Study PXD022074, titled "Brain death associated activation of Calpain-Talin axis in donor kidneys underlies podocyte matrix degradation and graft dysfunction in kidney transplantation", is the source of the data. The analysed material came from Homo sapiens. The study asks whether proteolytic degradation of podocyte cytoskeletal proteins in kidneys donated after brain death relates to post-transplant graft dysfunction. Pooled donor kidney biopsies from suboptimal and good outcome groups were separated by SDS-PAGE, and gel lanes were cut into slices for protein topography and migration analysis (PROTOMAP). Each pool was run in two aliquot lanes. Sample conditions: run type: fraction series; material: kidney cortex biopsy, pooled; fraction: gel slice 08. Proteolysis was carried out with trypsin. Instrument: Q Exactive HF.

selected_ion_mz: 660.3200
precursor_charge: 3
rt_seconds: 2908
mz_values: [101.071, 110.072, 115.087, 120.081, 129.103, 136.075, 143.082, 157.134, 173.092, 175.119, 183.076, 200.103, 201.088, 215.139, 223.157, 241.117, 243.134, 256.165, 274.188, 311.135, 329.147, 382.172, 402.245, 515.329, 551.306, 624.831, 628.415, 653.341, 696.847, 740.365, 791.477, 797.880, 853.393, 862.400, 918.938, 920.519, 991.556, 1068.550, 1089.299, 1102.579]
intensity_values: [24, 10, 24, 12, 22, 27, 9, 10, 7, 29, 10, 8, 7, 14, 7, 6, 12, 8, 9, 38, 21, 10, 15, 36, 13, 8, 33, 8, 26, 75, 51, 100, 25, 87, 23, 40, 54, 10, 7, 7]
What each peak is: 175.12 [y1+ +R], 696.85 [y12++], 740.37 [y13++ +S], 797.88 [y14++ +D], 862.40 [y15++ +E], 918.94 [y16++ +L], 143.08 [b2+ +AA], 256.17 [b3+ +L], 853.39 [y15-H2O++], 115.09 [a2+], 215.14 [internal-LE-CO], 243.13 [internal-LE], 101.07 [imm Q]
Top candidate: AALEDSSGSSELQEIMRR
Reliability: 90%
Mods: none; Formula: C79H135N25O32S; Calculated mass: 1977.9426 Da; Error: -2.2 ppm; Intensity explained: 48%; Bond coverage: 6 of 17; Protein: Epidermal growth factor receptor kinase substrate 8 (EPS8, Q12929); Species: Homo sapiens; Neutral mass: 1977.938 Da; Residues the ladder does not order: S7-R17